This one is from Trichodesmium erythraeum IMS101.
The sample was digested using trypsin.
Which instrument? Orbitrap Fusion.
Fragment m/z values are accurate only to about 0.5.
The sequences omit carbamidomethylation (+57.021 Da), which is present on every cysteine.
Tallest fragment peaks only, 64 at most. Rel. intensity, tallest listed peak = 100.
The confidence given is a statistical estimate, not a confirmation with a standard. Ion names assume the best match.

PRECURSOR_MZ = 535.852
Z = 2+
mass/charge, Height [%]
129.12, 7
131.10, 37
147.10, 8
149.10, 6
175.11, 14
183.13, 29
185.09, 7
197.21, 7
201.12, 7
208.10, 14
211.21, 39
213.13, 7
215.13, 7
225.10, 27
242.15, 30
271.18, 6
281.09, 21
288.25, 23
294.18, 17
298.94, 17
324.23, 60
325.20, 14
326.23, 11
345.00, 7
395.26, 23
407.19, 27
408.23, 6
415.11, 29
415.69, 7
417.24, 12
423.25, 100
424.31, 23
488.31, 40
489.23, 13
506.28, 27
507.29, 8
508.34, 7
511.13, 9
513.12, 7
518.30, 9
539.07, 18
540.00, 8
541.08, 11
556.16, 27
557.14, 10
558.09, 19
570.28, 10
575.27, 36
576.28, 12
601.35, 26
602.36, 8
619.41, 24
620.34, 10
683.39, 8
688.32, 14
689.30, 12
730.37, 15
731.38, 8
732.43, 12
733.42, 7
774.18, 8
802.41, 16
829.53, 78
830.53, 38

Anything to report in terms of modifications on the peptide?
No modification to report.

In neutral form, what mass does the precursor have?
1069.689 Da, obtained as 2 × (m/z − 1.00728).

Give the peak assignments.
147.10  y1+
294.18  y2+
407.19  y3+
506.28  y4+
619.41  y5+
732.43  y6+
829.53  y7+
242.15  b2+
129.12  y1-H2O+
225.10  b2-NH3+
408.23  y3+ iso1
507.29  y4+ iso1
620.34  y5+ iso1
830.53  y7+ iso1

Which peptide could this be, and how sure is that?
IQPIIVIFK
Probability correct: 99%
Lower-ranked matches: -

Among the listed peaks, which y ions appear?
y1, y2, y3, y4, y5, y6 and y7.

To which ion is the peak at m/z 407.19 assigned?
For m/z 407.19, the assignment is y3+: the last 3 residues (IFK), charge 1+.